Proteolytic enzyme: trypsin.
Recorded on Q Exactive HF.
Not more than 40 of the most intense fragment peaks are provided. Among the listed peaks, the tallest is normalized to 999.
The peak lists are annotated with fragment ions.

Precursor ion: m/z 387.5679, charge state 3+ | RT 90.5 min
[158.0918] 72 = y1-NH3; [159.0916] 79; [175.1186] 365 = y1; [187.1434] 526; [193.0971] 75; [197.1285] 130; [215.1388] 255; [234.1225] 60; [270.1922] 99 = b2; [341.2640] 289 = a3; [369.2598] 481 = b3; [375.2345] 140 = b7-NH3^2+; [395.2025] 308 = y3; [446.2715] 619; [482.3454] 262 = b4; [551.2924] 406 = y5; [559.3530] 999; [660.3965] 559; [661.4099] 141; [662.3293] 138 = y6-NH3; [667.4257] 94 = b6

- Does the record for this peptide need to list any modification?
  No.

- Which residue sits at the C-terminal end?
  Arginine, i.e. R.

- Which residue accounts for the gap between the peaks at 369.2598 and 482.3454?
  Peak-to-peak difference 113.0856; matches leucine or isoleucine (L/I), residue mass 113.0841.

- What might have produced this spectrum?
  RLVIQGVGYR
Posterior probability: 99%

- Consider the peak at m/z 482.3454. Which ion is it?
  The peak at m/z 482.3454 is the ion b4, which here means the first 4 residues (RLVI), charge 1+.

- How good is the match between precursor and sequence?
  The error is -0.6 ppm relative to the theoretical m/z of 387.5681.